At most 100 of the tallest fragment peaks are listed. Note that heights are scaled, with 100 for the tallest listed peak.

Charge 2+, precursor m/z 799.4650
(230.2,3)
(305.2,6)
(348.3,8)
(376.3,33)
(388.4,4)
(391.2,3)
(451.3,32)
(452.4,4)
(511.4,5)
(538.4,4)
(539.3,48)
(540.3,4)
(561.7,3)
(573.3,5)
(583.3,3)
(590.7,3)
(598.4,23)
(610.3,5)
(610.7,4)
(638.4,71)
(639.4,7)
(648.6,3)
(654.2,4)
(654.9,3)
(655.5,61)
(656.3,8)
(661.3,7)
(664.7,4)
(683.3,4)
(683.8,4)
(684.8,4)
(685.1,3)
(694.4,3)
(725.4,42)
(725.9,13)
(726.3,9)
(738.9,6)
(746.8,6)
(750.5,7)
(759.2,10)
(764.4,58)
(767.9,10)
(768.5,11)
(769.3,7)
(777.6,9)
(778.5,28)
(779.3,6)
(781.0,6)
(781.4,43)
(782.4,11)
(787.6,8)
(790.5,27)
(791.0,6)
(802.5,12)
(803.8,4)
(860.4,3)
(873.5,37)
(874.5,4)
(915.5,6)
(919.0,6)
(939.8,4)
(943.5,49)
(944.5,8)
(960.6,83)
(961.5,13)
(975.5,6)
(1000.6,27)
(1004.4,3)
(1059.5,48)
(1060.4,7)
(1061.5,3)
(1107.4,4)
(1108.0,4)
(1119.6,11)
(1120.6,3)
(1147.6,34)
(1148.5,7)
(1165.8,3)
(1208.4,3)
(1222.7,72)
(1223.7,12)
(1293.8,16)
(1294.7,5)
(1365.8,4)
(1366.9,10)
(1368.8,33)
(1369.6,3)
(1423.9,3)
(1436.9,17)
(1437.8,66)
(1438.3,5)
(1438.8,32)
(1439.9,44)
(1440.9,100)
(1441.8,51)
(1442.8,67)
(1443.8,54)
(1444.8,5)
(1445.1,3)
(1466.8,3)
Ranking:
* (+304.21)-AYVSAFGFK(+304.21)	0.99
Modifications: a TMTpro tag on the N-terminus and a TMTpro tag on K9; Calculated monoisotopic mass: 1596.9161 Da; Precursor mass error: -0.4 ppm; Bond coverage: 8 of 8; Organism: Streptomyces formicae; Neutral mass: 1596.915 Da; Residues the ladder does not order: none
Explained peaks: y1 451.3, y2 598.4, y3 655.5, y4 802.5, y5 873.5, y6 960.6, y7 1059.5, y8 1222.7, b1 376.3, b2 539.3, b3 638.4, b4 725.4, b6 943.5, b7 1000.6, b8 1147.6, b5-18 778.5, a1 348.3, a2 511.4, a5 768.5, a8 1119.6, parent-18(2+) 790.5, y1+i 452.4, b2+i 540.3, b3+i 639.4, y3+i 656.3, b5-18+i 779.3, y5+i 874.5, b6+i 944.5, y6+i 961.5, y7+i 1060.4, b8+i 1148.5, y8+i 1223.7

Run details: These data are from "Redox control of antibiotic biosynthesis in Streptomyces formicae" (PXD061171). The sample material stems from Streptomyces formicae. Experimental condition: material: whole-cell biomass; medium: SFM agar; time: 5 days growth. Digestion was done with trypsin. MS2 spectra: CID, acquired on Orbitrap Eclipse. The fragment scans are low resolution (about ±0.5 m/z).